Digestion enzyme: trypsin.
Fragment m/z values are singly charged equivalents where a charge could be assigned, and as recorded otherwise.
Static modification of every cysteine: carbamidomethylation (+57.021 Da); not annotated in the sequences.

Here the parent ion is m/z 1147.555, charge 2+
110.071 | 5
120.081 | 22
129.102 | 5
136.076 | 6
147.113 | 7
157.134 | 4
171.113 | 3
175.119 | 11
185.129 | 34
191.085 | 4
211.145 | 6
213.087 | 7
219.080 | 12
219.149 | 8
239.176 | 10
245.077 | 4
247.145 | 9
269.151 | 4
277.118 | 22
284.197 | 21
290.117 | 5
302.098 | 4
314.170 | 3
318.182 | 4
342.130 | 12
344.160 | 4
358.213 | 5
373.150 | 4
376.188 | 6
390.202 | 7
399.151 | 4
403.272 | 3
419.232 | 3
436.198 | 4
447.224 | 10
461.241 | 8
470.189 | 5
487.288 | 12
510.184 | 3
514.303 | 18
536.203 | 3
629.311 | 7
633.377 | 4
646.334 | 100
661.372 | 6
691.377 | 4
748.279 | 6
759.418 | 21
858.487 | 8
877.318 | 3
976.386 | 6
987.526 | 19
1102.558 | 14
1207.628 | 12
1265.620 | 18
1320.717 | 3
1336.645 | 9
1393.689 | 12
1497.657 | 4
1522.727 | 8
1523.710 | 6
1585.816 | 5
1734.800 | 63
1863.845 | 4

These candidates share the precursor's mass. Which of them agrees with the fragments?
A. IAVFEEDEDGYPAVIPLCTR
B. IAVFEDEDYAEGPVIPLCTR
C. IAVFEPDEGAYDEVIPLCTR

C, IAVFEPDEGAYDEVIPLCTR. How many b and y ions match? 9 for A, 9 for B and 14 for C.

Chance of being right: 99%
Interpreted peaks:
| m/z | ion |
|---|---|
| 175.119 | y1 +R |
| 436.198 | y3 +CT |
| 646.334 | y5 +PL |
| 759.418 | y6 +I |
| 858.487 | y7 +V |
| 987.526 | y8 +E |
| 1102.558 | y9 +D |
| 1265.620 | y10 +Y |
| 1393.689 | y12 +GA |
| 1522.727 | y13 +E |
| 1734.800 | y15 +PD |
| 1863.845 | y16 +E |
| 185.129 | b2 +IA |
| 284.197 | b3 +V |
| 629.311 | y5-NH3 |
| 157.134 | a2 |
| 171.113 | AV internal |
| 211.145 | IP internal |
| 213.087 | PD internal |
| 219.149 | VF-CO internal |
| 245.077 | DE internal |
| 247.145 | VF internal |
| 277.118 | FE internal |
| 302.098 | DEG internal |
| 318.182 | AVF internal |
| 342.130 | EPD internal |
| 376.188 | VFE internal |
| 399.151 | PDEG internal |
| 447.224 | AVFE internal |
| 470.189 | PDEGA internal |
| 120.081 | immonium F |
| 136.076 | immonium Y |